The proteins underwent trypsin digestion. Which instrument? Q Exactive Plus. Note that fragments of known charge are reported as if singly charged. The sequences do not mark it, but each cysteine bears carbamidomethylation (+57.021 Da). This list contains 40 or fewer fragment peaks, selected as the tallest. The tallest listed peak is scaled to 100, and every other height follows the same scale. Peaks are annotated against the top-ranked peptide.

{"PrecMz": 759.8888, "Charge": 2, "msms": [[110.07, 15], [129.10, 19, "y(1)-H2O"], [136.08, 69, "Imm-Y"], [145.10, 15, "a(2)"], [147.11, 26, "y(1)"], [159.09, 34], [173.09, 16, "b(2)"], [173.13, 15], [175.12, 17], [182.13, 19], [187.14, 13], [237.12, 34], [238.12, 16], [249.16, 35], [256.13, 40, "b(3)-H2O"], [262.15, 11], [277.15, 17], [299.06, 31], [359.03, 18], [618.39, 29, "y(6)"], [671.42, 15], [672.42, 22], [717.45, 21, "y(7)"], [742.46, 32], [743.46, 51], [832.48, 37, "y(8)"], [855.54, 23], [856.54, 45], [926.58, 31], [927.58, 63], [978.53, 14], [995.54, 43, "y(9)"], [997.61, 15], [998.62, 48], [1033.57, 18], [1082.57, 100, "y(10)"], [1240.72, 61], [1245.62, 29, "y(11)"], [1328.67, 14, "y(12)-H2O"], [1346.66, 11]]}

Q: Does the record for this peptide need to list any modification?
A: No modifications to list.

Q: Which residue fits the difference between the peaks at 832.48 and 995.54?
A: The residue matching the gap of 163.06 is tyrosine (Y), residue mass 163.06.

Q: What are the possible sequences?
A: ATTYSYDVGLTSLK - 99%

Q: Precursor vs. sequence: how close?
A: The mass error is +1.1 ppm, as the calculated m/z is 759.8879.

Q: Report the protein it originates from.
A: Superfamily II DNA or RNA helicase (SAMN05444388_110136, A0A1M6TNR7), residues 199 to 212; number of other genes with the same peptide: 1.

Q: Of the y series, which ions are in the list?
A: y1, y6, y7, y8, y9, y10 and y11.

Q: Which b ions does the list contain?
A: b2.